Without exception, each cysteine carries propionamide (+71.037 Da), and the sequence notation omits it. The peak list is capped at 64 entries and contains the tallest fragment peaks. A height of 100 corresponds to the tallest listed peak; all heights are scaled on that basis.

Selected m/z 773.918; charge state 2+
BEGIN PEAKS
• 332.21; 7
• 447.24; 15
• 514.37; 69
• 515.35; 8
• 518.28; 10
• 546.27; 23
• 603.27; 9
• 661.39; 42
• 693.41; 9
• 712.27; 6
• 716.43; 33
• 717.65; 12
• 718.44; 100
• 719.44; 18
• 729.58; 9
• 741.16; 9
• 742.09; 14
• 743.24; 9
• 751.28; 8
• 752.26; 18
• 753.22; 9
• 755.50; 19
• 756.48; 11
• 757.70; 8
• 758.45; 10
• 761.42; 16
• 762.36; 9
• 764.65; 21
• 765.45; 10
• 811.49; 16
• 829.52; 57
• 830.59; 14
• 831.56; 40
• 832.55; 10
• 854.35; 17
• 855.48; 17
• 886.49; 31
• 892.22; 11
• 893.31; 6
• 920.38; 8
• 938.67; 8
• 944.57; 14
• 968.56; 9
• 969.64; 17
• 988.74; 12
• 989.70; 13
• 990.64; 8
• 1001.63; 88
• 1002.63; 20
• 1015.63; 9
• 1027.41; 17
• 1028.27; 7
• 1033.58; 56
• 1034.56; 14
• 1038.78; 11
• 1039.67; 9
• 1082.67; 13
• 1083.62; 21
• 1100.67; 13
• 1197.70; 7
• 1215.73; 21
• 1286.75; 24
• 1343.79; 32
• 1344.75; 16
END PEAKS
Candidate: M[+15.9949]IADVGLLGFPNVGK
ID confidence: near certain, 99%
Calculated mass: 1545.8225 Da
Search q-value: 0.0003
Protein: GTPase Obg (obg, Q18B27)
Organism: Clostridioides difficile
Neutral mass: 1545.821 Da
Assignments:
b3 332.21
b4 447.24
y5 514.37
y5 iso1 515.35
a5 518.28
b5 546.27
b6 603.27
y6 661.39
b7 716.43
y7 718.44
y7 iso1 719.44
b8-H2O 811.49
b8 829.52
b8 iso1 830.59
y8 831.56
y8 iso1 832.55
b9 886.49
y9 944.57
y10 1001.63
y10 iso1 1002.63
b10-H2O 1015.63
b10 1033.58
b10 iso1 1034.56
y11 1100.67
y12-H2O 1197.70
y12 1215.73
y13 1286.75
b13 1343.79
b13 iso1 1344.75

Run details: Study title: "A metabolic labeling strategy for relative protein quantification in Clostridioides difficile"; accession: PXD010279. Sample organism: Clostridioides difficile 630. The study establishes 15N metabolic labeling for relative protein quantification in Clostridioides difficile 630Δerm. Cytosolic proteomes of cells grown in complex medium (BHI) and two minimal media (CDMM, CDCM), harvested in late exponential and early stationary phase in biological triplicates, were spiked with a 15N-labelled heavy standard and compared with label-free quantification (NSAF, LFQ). Sample conditions: strain: 630Δerm; material: cells; extract: cytosolic protein fraction; medium: brain heart infusion (BHI) complex medium; time: late exponential phase; internal standard: 15N-labelled cells grown on 15N-CDCM. Protease used: trypsin. The measurements used LTQ Orbitrap Velos as the mass spectrometer and CID for fragmentation. Fragments were measured at unit resolution, so match them within 0.5 m/z.